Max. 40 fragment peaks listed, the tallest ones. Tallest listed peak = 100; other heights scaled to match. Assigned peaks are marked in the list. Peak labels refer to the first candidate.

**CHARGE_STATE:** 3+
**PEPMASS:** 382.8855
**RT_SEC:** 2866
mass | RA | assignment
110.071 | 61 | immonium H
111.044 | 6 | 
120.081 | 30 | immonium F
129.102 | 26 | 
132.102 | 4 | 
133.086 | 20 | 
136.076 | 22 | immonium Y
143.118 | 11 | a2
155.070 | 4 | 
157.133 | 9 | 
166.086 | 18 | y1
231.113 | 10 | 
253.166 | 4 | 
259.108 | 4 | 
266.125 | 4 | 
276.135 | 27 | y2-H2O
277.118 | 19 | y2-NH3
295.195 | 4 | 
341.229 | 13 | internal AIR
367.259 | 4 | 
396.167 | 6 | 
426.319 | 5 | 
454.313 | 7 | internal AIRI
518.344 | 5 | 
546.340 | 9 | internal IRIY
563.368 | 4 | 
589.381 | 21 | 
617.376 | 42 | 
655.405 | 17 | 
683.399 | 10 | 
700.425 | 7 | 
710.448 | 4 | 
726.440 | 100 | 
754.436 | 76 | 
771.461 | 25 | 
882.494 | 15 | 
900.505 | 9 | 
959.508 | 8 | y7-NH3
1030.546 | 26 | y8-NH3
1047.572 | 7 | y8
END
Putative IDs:
#1 VAIRIYHQF (90%)
Monoisotopic mass: 1145.6346 Da; Precursor error: +0.1 ppm; Intensity explained: 37%; Bonds covered: 2 of 8; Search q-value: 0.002; Precursor neutral mass: 1145.635 Da

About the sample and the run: The specimen is from Homo sapiens. Sample details: material: lung tumor tissue; clinical group: non-small cell lung carcinoma; extract: MHC class I immunoprecipitation (W6/32), eluted peptides. The experiment did not involve protease digestion of the sample. Acquired on orbitrap.